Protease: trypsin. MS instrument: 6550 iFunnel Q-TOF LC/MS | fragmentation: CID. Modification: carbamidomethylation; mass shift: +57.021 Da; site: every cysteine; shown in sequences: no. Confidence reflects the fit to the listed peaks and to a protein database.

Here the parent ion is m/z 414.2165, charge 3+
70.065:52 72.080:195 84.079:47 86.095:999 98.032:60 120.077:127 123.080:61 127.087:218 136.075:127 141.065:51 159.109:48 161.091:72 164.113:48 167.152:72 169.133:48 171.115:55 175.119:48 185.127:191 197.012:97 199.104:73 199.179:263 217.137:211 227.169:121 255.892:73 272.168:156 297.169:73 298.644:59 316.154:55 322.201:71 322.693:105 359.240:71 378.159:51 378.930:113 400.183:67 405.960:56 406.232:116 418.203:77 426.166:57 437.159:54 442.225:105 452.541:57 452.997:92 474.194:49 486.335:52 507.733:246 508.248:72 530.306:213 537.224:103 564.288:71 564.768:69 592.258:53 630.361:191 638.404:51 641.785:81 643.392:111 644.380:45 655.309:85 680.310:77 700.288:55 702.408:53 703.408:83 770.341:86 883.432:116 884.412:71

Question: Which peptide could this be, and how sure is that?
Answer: LIMLDDAGQHK
Estimated probability: 90%

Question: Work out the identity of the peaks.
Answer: 655.309 (y6), 770.341 (y7), 883.432 (y8), 442.225 (y8++), 507.733 (y9++), 564.288 (y10++), 199.179 (a2), 86.095 (imm(L/I))

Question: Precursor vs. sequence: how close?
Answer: Theory gives m/z 414.2167; the error is then -0.4 ppm.

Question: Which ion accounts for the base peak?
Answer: The ion imm(L/I) accounts for m/z 86.095: the immonium ion of leucine or isoleucine.